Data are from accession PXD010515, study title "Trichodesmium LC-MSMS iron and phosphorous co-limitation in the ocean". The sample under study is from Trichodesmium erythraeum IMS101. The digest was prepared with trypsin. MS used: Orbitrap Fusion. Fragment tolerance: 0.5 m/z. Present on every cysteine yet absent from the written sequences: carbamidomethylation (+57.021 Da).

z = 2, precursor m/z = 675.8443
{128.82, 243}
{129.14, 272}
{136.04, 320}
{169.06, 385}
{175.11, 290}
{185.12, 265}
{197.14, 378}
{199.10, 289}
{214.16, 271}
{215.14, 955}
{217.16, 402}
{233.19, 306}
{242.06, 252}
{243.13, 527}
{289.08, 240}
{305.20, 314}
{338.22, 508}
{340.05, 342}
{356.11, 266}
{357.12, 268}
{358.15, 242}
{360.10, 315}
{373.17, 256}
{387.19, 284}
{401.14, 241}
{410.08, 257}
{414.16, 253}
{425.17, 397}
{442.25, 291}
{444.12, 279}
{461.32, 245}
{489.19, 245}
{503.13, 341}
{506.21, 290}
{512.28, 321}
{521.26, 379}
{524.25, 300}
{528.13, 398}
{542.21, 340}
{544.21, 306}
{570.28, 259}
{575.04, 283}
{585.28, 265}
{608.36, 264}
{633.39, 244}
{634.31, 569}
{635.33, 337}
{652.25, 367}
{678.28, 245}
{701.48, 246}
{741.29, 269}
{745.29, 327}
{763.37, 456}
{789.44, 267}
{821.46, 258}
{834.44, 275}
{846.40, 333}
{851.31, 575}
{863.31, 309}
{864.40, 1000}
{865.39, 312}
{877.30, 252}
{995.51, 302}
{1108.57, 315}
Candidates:
1. EILMTELSEASK | 99%
PTMs: none; Molecular formula: C57H99N13O22S; Monoisotopic mass: 1349.6748 Da; Precursor error: -0.6 ppm; Intensity explained: 30%; From protein: Protein serine/threonine phosphatase (Tery_1950, Q113X1); Residues: 550-561; Taxon: Trichodesmium erythraeum; Stretches of unproven order: E1-I2, S8-E9, A10-K12
Fragment ions: {"864.40": "y8", "215.14": "a2", "634.31": "y6", "243.13": "b2", "338.22": "b3-H2O", "763.37": "y7", "521.26": "y5", "1108.57": "y10", "305.20": "y3", "865.39": "y8 M+1", "995.51": "y9", "129.14": "y1-H2O", "356.11": "b3", "570.28": "b5-H2O"}